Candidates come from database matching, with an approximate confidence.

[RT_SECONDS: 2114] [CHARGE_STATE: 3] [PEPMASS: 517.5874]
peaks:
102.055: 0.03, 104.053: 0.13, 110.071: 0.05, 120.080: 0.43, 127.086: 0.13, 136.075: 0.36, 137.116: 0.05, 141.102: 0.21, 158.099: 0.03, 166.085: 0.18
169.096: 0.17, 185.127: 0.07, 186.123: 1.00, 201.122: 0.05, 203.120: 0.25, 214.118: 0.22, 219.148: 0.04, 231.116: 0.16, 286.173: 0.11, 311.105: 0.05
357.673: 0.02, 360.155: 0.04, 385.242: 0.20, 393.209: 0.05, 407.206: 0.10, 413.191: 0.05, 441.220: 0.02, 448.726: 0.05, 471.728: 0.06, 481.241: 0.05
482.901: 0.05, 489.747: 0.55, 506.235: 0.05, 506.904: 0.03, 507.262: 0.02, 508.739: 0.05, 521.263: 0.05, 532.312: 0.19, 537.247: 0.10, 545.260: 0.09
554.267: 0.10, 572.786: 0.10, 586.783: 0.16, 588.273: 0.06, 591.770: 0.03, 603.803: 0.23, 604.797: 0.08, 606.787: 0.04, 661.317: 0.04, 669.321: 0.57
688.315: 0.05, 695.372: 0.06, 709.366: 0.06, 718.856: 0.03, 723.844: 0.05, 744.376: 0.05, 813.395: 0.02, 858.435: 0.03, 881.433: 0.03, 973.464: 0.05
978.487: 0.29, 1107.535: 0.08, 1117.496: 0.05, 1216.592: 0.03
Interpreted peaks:
186.123 → a2
669.321 → y11^2
489.747 → y8^2
120.080 → immonium F
978.487 → y8
203.120 → internal VM-CO
603.803 → y10^2
214.118 → b2
166.085 → y1
231.116 → internal VM
104.053 → immonium M
554.267 → y9^2
545.260 → y9-H2O^2
1107.535 → y9
588.273 → y5
744.376 → y6
110.071 → immonium H
360.155 → internal MVE
102.055 → immonium E
881.433 → y7
718.856 → y12^2
441.220 → y7^2
Candidate: NVMVEPHRHEGVF
Confidence: secure, 99%
Modifications: none
Error: -3.6 ppm
Matched intensity: 59%
Species: Homo sapiens
Neutral mass: 1549.740 Da
Stretches of unproven order: H9-V12

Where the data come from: Sample: Homo sapiens. Sample details: extract: whole proteome; method: triplex SILAC (light/medium/heavy), basic reversed-phase fractionation, Q Exactive; silac mix: light lenalidomide 1 uM, medium lenalidomide 10 uM, heavy DMSO; fraction: 21. Tandem mass spectra were obtained by HCD.